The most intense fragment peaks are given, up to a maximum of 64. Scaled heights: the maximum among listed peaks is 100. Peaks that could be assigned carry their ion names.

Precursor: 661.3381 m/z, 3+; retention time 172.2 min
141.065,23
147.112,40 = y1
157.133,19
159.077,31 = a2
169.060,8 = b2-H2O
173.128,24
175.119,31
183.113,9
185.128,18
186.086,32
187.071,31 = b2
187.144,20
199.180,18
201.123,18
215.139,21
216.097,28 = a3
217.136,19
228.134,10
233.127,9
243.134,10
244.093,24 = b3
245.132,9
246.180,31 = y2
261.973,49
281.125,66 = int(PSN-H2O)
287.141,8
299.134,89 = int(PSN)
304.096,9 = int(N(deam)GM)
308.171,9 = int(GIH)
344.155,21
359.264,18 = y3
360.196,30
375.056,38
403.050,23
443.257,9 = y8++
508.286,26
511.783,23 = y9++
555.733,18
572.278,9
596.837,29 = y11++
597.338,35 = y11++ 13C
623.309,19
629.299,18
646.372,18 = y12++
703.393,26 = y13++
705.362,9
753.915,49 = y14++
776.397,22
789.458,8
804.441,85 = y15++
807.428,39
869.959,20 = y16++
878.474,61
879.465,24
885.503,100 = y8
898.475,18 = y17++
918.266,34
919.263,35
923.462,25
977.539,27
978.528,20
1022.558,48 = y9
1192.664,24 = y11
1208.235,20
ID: AN(deam)GMTTNVGIHPSNVEIVK - probable
PTMs: deamidation on N2
Formula: C84H140N24O29S
Protein match: KOW domain-containing protein (TRIADDRAFT_63355, B3S343)
Residues: 90-108
Observed mass: 1980.992 Da

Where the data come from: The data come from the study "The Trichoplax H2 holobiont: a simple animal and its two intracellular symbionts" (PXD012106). The sample analysed here came from Trichoplax sp. H2. Sample conditions: material: whole animals. Digestion enzyme: trypsin. Precursors were fragmented using HCD; instrument: Q Exactive.